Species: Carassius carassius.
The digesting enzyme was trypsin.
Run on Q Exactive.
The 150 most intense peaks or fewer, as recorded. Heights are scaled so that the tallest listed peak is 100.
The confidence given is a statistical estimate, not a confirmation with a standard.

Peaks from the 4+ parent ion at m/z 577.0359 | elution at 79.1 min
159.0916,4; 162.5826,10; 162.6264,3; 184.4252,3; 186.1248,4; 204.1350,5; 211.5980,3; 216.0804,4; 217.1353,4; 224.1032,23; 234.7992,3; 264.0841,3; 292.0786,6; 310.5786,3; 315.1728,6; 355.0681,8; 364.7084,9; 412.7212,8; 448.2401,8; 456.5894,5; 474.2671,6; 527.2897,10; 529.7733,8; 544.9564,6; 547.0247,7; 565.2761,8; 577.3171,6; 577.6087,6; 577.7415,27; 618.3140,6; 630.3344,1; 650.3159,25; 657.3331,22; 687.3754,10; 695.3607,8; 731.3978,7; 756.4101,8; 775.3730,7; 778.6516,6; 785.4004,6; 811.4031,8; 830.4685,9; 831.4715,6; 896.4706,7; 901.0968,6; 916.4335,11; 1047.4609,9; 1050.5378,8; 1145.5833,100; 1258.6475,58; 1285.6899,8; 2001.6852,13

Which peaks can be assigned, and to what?
1145.5833: y11; 1258.6475: y12; 657.3331: b5; 916.4335: b7; 687.3754: y7; 1047.4609: b8; 529.7733: y10++; 448.2401: y9++; 695.3607: y13++; 412.7212: y8++; 756.4101: b6; 775.3730: y14++; 474.2671: y5; 292.0786: int C[Carbamidomethyl]M; 204.1350: y2; 186.1248: y2-H2O; 264.0841: int C[Carbamidomethyl]M-CO

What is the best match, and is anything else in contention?
KHDIYVC[Carbamidomethyl]MISYAHNVAAQGK
Certainty: 0.99
Alternatives: -